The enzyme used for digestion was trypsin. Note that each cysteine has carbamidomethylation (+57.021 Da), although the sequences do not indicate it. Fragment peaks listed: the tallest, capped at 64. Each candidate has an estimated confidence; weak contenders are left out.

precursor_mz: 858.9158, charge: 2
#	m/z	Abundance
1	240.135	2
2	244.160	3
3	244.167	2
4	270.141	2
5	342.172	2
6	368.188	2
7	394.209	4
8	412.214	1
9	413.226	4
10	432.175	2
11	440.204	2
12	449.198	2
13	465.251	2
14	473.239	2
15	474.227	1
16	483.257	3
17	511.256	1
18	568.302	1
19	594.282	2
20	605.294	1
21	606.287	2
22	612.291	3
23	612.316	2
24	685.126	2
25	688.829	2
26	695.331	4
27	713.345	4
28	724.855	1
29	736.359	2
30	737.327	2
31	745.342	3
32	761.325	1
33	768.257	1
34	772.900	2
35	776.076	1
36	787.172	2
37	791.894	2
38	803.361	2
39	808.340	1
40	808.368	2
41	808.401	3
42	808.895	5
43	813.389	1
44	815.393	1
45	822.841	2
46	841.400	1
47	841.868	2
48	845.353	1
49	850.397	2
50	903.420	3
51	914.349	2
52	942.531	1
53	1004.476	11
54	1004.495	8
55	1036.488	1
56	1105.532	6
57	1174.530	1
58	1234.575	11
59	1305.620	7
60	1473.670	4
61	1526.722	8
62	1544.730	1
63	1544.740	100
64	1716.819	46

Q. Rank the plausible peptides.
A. TAPAAAETTNESETVPK 0.99

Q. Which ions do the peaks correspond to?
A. 1544.740 -> y15, 1716.819 -> parent, 1234.575 -> y11, 1526.722 -> y15-H2O, 1004.495 -> y9, 1305.620 -> y12, 1105.532 -> y10, 808.895 -> y16 2+ M+1, 1473.670 -> b15, 394.209 -> b5-H2O, 695.331 -> b8-H2O, 713.345 -> b8, 808.401 -> y16 2+, 483.257 -> b6, 612.291 -> b7, 244.167 -> y2, 688.829 -> y13 2+, 432.175 -> internal-TNES, 465.251 -> b6-H2O, 594.282 -> b7-H2O, 850.397 -> parent-NH3 2+, 270.141 -> b3, 240.135 -> internal-APA, 412.214 -> b5

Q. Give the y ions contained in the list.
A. y2, y9, y10, y11, y12, y13, y15 and y16.

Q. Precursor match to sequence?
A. The calculated m/z comes out at 858.9180, for an error of -2.5 ppm.

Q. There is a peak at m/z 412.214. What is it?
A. Ion b5 is the peak at m/z 412.214: the first 5 residues (TAPAA), charge 1+.